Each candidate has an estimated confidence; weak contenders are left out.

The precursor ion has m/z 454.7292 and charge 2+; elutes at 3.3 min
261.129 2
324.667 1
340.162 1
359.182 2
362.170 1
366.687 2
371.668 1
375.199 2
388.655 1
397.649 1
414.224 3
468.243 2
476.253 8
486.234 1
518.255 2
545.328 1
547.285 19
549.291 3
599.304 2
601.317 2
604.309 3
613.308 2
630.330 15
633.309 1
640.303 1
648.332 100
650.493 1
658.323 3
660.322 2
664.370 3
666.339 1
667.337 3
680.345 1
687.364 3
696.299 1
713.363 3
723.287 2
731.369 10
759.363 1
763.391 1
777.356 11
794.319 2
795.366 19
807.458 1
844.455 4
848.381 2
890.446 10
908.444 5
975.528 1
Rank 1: LM[Oxidation]TATEAR
Probability correct: 98%
Other possibilities: none found
PTMs: oxidation on M2 | Monoisotopic mass: 907.4433 Da | Share of listed intensity explained: 70% | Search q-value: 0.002 | Residues the ladder does not order: E6-R8
Assignments: y3 375.199 | y4 476.253 | y5 547.285 | y6 648.332 | y6++ 324.667 | y7 795.366 | b2 261.129 | b3 362.170 | y6-H2O 630.330 | y7-CH4SO 731.369 | y7-H2O 777.356 | b6-CH4SO 599.304

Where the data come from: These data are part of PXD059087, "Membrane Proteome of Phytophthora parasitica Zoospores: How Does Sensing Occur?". The origin of the sample is Phytophthora nicotianae. The peptides result from digestion with trypsin. The peptides were measured on timsTOF Pro.